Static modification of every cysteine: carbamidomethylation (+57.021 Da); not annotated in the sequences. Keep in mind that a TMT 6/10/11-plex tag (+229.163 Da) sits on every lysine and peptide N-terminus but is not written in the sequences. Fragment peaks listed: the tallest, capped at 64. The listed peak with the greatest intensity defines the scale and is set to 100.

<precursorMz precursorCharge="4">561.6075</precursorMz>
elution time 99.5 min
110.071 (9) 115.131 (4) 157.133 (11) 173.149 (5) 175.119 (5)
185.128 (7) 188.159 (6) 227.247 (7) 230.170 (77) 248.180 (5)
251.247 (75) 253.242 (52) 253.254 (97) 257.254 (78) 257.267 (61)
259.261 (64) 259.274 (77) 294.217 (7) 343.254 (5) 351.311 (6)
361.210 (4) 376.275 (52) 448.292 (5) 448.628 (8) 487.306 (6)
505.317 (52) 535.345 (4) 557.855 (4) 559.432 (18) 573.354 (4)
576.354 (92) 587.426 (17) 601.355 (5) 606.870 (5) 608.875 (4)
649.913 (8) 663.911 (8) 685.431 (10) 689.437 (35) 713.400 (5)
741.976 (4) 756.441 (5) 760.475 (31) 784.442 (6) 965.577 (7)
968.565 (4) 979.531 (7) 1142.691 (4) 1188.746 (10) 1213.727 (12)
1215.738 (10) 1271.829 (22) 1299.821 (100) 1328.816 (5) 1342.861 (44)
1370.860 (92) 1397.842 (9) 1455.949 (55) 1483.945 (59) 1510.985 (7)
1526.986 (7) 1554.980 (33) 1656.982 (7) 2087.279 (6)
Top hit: KPKEEAIALAEK
Confidence in the match: 0.99
Mods: only the fixed ones | Molecular formula: C91[13C]16H183N19[15N]4O27 | Calculated mass: 2242.4072 Da | Precursor neutral mass: 2242.401 Da | Stretches of unproven order: P2-E5
Interpreted peaks:
110.071 (9)(?) 115.131 (4)(?) 157.133 (11)(?) 173.149 (5)(?) 175.119 (5)(?)
185.128 (7)(?) 188.159 (6)(?) 227.247 (7)(?) 230.170 (77)(whole tag) 248.180 (5)(?)
251.247 (75)(?) 253.242 (52)(?) 253.254 (97)(?) 257.254 (78)(?) 257.267 (61)(?)
259.261 (64)(?) 259.274 (77)(?) 294.217 (7)(b1^2+) 343.254 (5)(?) 351.311 (6)(?)
361.210 (4)(?) 376.275 (52)(y1) 448.292 (5)(?) 448.628 (8)(?) 487.306 (6)(y2-18)
505.317 (52)(y2) 535.345 (4)(?) 557.855 (4)(?) 559.432 (18)(a1) 573.354 (4)(?)
576.354 (92)(y3) 587.426 (17)(b1) 601.355 (5)(?) 606.870 (5)(?) 608.875 (4)(?)
649.913 (8)(?) 663.911 (8)(?) 685.431 (10)(?) 689.437 (35)(y4) 713.400 (5)(internal PKEE)
741.976 (4)(?) 756.441 (5)(?) 760.475 (31)(y5) 784.442 (6)(internal PKEEA) 965.577 (7)(?)
968.565 (4)(?) 979.531 (7)(?) 1142.691 (4)(?) 1188.746 (10)(?) 1213.727 (12)(?)
1215.738 (10)(?) 1271.829 (22)(a5) 1299.821 (100)(b5) 1328.816 (5)(?) 1342.861 (44)(a6)
1370.860 (92)(b6) 1397.842 (9)(?) 1455.949 (55)(a7) 1483.945 (59)(b7) 1510.985 (7)(?)
1526.986 (7)(a8) 1554.980 (33)(b8) 1656.982 (7)(y11) 2087.279 (6)(?)

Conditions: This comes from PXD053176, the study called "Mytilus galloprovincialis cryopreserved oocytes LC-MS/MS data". The sample comes from Mytilus galloprovincialis. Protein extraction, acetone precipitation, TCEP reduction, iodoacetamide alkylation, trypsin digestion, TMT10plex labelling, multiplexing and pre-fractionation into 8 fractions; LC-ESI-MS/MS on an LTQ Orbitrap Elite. The sample: material: oocytes; multiplexed conditions: seawater control, DMSO 1.5 M, ethylene glycol 1.5 M, each cryoprotectant with flash freezing or monitored slow freezing; fraction: 5. The protease here was trypsin. The mass spectrometer used for acquisition was LTQ Orbitrap Elite.